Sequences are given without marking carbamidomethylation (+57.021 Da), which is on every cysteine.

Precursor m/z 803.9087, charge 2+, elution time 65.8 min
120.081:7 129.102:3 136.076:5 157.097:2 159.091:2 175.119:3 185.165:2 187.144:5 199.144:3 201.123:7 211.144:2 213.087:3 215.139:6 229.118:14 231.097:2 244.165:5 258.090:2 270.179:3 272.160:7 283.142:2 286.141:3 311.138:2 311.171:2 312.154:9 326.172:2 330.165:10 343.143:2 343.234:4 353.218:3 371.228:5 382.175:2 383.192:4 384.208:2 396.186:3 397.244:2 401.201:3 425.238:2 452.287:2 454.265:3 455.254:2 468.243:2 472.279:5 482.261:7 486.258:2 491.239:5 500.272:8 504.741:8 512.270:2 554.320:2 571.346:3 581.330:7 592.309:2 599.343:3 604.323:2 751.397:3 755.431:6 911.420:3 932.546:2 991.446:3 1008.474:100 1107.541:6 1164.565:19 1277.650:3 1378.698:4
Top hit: VETLGVPCFLGGMAR
P(correct): 99%
Runners-up: none close
Calculated mass: 1605.8007 Da
Precursor mass error: +1.3 ppm
Intensity explained: 78%
Residues whose order the peaks leave open: V1-E2, G11-A14
Peak labels:
imm F 120.081
internal GV-CO 129.102
internal GV 157.097
y1 175.119
internal TL-CO 187.144
a2 201.123
internal ET-H2O 213.087
internal TL 215.139
b2 229.118
internal ET 231.097
internal PC 258.090
internal LGV 270.179
internal TLG 272.160
b3-H2O 312.154
b3 330.165
internal TLGV 371.228
internal ETLG 401.201
b4-H2O 425.238
a5 472.279
b5-H2O 482.261
y5 491.239
b5 500.272
y9++ 504.741
a6 571.346
b6-H2O 581.330
b6 599.343
y6 604.323
y7 751.397
y8 911.420
y9-NH3 991.446
y9 1008.474
y10 1107.541
y11 1164.565
y12 1277.650
y13 1378.698

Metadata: The sample was sourced from Homo sapiens. Fragmentation used: HCD.